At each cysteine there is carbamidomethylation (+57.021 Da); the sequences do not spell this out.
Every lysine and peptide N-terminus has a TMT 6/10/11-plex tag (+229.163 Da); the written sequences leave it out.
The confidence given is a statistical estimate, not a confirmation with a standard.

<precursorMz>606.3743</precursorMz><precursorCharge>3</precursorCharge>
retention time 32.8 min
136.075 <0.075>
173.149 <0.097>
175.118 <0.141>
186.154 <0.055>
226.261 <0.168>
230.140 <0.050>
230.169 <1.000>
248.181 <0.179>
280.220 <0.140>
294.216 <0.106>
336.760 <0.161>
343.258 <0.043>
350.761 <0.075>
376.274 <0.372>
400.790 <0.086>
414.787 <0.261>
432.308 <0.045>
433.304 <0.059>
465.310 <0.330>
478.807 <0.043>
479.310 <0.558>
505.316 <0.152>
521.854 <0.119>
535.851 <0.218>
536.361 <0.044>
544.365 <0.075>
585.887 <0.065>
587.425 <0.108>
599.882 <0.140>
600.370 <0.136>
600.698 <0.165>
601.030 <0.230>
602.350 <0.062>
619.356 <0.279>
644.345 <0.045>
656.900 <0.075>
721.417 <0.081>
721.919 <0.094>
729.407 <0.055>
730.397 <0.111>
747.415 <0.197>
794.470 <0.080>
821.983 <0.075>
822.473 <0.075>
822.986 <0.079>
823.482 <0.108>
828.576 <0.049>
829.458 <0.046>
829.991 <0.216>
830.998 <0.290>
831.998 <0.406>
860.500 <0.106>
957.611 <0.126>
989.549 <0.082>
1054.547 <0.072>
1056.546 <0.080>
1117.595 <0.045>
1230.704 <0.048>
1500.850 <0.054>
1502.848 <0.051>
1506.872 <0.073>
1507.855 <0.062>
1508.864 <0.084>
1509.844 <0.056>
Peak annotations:
376.274,y(1)+
505.316,y(2)+
619.356,y(3)+
747.415,y(4)+
860.500,y(5)+
989.549,y(6)+
1117.595,y(7)+
1230.704,y(8)+
587.425,b(1)+
294.216,b(1)++
350.761,b(2)++
828.576,b(3)+
414.787,b(3)++
957.611,b(4)+
479.310,b(4)++
535.851,b(5)++
599.882,b(6)++
656.900,b(7)++
721.417,b(8)++
729.407,y(4)-H2O+
730.397,y(4)-NH3+
600.370,precursor-H2O+++
600.698,precursor-NH3+++
230.169,intact tag
601.030,precursor-NH3+++ iso1
721.919,b(8)++ iso1
Hits:
1. KIQELQNEK - 0.99
Mods: only the fixed ones; Molecular formula: C72[13C]12H144N17[15N]3O23; Precursor error: -0.9 ppm; Share of listed intensity explained: 55%; Backbone bonds with an ion: 8 of 8; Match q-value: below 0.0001; Source protein: Rho-associated protein kinase 1 (ROCK1, Q13464); Taxon: Homo sapiens; Precursor neutral mass: 1816.101 Da

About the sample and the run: The sample is from Homo sapiens. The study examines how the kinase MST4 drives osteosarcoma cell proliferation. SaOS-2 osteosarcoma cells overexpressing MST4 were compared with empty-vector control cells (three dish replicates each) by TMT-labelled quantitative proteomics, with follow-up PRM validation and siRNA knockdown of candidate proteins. Sample conditions: strain: SaOS-2; material: osteosarcoma cells; tmt mix: MST4 overexpression and empty vector control, three replicates each. Digestion: trypsin. Fragmentation: HCD; instrument: Orbitrap Fusion.